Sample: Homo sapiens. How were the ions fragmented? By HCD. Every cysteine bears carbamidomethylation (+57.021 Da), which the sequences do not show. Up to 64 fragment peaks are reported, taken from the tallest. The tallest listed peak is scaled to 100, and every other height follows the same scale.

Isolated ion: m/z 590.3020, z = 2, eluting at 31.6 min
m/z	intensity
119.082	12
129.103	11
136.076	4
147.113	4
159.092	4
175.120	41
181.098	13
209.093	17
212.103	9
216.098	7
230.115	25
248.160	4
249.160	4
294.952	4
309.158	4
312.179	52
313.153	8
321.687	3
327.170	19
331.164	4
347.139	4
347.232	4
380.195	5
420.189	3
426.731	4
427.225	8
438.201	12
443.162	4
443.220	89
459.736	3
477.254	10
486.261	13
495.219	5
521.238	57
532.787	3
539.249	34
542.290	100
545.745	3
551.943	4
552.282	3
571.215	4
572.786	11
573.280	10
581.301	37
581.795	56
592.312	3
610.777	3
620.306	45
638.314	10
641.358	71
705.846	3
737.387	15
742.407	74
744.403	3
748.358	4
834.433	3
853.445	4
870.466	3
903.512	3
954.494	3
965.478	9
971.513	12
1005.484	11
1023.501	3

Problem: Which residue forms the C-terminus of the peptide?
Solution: Arginine [R].

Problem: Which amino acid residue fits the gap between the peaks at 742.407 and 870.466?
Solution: Difference 128.059, in line with glutamine (Q) (residue mass 128.059).

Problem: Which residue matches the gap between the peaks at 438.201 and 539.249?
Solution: Spacing 101.048 -> threonine (T), residue mass 101.048.

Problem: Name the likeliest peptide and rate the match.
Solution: (pyro)-QPTQTVVMHR
Conf.: 0.99

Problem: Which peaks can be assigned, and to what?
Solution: {"y1": 175.120, "a2": 181.098, "b2": 209.093, "int TQ-H2O": 212.103, "int TQ": 230.115, "int PTQ-H2O": 309.158, "y2": 312.179, "int TQT-H2O": 313.153, "int PTQ": 327.170, "int TQT": 331.164, "b4-H2O": 420.189, "y7-H2O++": 426.731, "y7-NH3++": 427.225, "b4": 438.201, "y3": 443.220, "y8-H2O++": 477.254, "y8++": 486.261, "b5-H2O": 521.238, "b5": 539.249, "y4": 542.290, "p-H2O++": 581.301, "p-NH3++": 581.795, "b6-H2O": 620.306, "b6": 638.314, "y5": 641.358, "b7": 737.387, "y6": 742.407, "y7-NH3": 853.445, "y7": 870.466, "y8-NH3": 954.494, "y8": 971.513, "b9": 1005.484}

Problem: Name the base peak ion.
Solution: At m/z 542.290: y4, corresponding to the last 4 residues (VMHR), charge 1+.

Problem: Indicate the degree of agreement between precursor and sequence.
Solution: m/z (calc) = 590.3006; error = +2.4 ppm.

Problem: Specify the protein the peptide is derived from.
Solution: Eukaryotic translation initiation factor 3 subunit C-like protein (EIF3CL, B5ME19), residues 838 to 847; the same sequence is also encoded elsewhere (other genes: 1).

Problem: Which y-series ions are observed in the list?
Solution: y1, y2, y3, y4, y5, y6, y7 and y8.